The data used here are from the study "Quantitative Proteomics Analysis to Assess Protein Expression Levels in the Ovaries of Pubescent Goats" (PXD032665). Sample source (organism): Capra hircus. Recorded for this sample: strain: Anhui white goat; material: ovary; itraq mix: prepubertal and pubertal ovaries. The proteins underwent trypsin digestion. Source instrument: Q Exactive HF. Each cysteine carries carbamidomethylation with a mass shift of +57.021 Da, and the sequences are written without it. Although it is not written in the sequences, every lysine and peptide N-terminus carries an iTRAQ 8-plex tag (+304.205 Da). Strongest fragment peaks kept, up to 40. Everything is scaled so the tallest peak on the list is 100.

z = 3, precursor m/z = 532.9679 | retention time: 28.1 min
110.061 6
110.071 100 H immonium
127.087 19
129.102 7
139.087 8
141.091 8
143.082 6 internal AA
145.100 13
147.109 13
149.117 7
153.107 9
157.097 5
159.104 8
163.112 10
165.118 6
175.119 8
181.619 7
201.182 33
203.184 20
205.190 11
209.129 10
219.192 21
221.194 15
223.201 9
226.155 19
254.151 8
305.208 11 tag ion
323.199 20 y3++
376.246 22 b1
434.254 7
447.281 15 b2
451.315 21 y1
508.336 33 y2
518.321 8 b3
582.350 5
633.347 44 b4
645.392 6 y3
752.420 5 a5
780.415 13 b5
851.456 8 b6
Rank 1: AAADFATHGK
Probability: 99%
Other possibilities: none in contention
Modified residues: only the fixed ones
Elemental formula: C57[13C]14H113N19[15N]2O20
Calculated mass: 1595.8881 Da
Precursor mass error: -3.9 ppm
Matched intensity: 52%
Backbone bonds with an ion: 9 of 9
Stretches of unproven order: none